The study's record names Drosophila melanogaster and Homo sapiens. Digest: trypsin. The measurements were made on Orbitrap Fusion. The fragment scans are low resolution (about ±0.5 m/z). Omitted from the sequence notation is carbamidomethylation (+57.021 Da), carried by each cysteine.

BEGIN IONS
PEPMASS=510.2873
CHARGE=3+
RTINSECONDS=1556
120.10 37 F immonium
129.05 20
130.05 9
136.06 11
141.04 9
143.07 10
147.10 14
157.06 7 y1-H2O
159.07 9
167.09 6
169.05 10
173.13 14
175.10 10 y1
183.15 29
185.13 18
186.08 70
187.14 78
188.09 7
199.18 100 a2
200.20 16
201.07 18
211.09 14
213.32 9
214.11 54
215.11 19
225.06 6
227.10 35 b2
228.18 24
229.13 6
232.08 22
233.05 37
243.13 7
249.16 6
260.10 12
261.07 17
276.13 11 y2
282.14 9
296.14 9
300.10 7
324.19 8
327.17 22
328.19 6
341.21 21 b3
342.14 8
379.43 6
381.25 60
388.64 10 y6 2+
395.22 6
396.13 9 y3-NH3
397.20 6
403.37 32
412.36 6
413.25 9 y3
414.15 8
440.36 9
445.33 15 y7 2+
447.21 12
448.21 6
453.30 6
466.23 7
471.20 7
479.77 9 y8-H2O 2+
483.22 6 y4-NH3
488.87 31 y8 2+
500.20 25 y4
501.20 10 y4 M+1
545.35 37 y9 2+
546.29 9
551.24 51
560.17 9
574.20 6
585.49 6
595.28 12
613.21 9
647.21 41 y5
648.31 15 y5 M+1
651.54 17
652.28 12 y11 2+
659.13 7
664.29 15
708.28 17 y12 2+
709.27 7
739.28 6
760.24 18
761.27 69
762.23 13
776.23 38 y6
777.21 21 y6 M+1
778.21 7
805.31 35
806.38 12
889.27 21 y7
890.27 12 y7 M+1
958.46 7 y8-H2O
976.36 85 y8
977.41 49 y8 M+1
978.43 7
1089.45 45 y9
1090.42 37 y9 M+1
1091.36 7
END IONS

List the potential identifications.
LLNVISLEFSHTR [99%]

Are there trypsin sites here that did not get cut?
None present.

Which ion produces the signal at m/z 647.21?
The m/z 647.21 peak is y5, meaning the last 5 residues (FSHTR), charge 1+.

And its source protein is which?
JmjC domain-containing histone demethylation protein 1 (Kdm2, Q9VHH9, Drosophila melanogaster), residues 172 to 184; the same sequence is also encoded elsewhere (other genes: 1).